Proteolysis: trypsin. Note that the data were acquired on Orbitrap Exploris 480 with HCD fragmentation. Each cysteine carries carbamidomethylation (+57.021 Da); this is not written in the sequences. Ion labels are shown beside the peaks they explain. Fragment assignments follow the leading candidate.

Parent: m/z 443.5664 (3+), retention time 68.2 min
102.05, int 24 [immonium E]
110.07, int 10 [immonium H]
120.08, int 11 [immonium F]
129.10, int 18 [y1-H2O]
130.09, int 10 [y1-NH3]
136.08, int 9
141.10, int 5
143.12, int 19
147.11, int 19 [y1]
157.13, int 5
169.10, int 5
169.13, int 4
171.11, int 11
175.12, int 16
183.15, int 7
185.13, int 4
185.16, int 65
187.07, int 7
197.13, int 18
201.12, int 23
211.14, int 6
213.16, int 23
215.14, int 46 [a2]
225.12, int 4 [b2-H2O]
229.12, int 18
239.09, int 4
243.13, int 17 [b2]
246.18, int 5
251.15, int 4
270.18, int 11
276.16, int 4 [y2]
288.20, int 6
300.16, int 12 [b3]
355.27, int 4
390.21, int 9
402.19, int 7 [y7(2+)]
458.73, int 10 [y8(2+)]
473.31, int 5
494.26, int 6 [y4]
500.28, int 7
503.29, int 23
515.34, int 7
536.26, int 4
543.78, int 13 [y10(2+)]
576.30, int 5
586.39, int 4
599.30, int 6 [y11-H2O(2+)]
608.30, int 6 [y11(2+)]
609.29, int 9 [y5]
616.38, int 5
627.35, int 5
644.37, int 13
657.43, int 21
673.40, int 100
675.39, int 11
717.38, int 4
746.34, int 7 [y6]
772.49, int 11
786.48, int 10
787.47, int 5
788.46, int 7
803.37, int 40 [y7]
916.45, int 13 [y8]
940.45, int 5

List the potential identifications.
LEGLIGHDFAEK (very high, 99%)
Apparently also in the isolation window: LVGILTNR (2+), giving y1 175.12, b2 213.16, b3 270.18, y3 390.21, y4 503.29, y5 616.38, y6 673.40